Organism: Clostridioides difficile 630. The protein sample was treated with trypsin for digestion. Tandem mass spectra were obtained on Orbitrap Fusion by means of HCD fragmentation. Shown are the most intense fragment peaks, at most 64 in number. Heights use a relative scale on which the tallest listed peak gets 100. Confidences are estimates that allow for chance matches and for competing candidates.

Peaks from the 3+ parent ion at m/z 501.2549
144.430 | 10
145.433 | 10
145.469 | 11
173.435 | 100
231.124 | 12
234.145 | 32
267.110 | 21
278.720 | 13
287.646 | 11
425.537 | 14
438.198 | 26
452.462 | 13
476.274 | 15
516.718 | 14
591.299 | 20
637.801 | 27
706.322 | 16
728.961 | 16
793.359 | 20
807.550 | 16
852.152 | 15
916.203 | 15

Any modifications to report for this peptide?
Yes, record deamidation on N8.

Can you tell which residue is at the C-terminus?
Lysine (K)

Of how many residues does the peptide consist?
It contains 13 residues.

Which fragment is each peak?
234.145: y2 +SK, 476.274: y4 +IE, 591.299: y5 +D, 706.322: y6 +N[Deamidated], 793.359: y7 +S, 637.801: y11++, 425.537: y11+++

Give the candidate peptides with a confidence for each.
VKHESKSN[Deamidated]DIESK (confident, 98%)